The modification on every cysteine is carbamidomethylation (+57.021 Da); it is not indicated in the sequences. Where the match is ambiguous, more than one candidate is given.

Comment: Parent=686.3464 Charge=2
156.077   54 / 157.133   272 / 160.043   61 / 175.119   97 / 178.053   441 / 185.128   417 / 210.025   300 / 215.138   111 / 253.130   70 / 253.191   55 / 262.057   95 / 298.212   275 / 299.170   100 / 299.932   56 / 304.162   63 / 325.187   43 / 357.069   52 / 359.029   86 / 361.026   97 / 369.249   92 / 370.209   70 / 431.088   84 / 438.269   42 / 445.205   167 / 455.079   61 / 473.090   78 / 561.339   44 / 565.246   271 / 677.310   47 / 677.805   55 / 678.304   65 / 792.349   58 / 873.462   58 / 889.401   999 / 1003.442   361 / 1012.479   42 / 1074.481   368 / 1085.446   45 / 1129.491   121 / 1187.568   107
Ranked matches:
* AIIANPNSSAEER 99%
Formula: C56H94N18O22; Theoretical neutral mass: 1370.6790 Da; Intensity explained: 58%; Cleavages seen: 8 of 12; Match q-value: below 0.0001; Protein match: Small ribosomal subunit protein uS14 (rpsN, Q9HWE8); Location: 29-41; Taxon: Pseudomonas aeruginosa; Residues the ladder does not order: A1-I2, S8-E11
Fragment ions: 157.133 a2; 175.119 y1; 185.128 b2; 298.212 b3; 299.170 int IAN; 304.162 y2; 369.249 b4; 445.205 y8^2; 678.304 y6; 792.349 y7; 889.401 y8; 1003.442 y9; 1074.481 y10; 1187.568 y11

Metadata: Species: Pseudomonas aeruginosa PAO1. Cells lysed by sonication; protein precipitated with ammonium acetate in methanol, reduced, alkylated and digested with trypsin; nanoLC-MS/MS on an EASY-nLC 1000 with a Q Exactive Plus, label-free shotgun proteomics. The sample: strain: PAO1; material: cell lysate; medium: iron-starvation medium. Proteolysis: trypsin.